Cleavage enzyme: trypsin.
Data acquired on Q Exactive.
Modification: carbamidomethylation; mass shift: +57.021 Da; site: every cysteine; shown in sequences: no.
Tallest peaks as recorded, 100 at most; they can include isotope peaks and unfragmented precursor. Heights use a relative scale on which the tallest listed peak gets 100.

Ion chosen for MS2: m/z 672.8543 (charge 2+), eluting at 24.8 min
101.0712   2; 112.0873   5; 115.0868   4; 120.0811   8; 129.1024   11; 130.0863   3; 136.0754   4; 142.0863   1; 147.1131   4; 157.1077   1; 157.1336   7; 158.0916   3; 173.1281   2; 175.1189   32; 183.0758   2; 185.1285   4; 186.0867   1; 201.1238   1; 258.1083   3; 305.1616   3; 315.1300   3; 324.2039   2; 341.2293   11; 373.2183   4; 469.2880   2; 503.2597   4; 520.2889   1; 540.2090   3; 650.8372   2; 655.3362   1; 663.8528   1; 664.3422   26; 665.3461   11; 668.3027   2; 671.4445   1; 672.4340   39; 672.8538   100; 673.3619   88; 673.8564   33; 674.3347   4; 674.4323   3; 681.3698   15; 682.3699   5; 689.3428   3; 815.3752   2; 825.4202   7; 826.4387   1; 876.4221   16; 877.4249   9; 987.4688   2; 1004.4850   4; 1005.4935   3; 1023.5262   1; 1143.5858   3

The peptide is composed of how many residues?
12 residues in total.

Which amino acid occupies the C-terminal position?
Arginine, R.

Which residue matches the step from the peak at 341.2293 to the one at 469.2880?
The match is glutamine (Q): gap 128.0587, residue mass 128.0586.

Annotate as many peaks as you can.
672.8538 -> precursor^2 | 673.3619 -> precursor^2+i | 175.1189 -> y1 | 664.3422 -> y6 | 876.4221 -> y8 | 681.3698 -> b6 | 665.3461 -> y6+i | 341.2293 -> b3 | 877.4249 -> y8+i | 120.0811 -> immonium F | 157.1336 -> a2 | 825.4202 -> b8 | 682.3699 -> b6+i | 112.0873 -> immonium R-NH3 | 185.1285 -> b2 | 1004.4850 -> y9 | 503.2597 -> y4-NH3 | 1005.4935 -> y9+i | 158.0916 -> y1-NH3 | 305.1616 -> y2-NH3 | 469.2880 -> b4 | 324.2039 -> b3-NH3 | 101.0712 -> immonium Q | 520.2889 -> y4 | 1023.5262 -> b10 | 663.8528 -> precursor-H2O^2 | 157.1077 -> y1-H2O

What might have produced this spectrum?
1. ALRQPDGSPTFR (99%)

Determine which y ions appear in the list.
y1, y4, y6, y8 and y9.

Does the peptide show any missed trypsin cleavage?
1 missed: after R3.

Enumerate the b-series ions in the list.
b2, b3, b4, b6, b8 and b10.

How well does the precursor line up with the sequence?
theoretical_mz=672.8546; error=-0.4 ppm.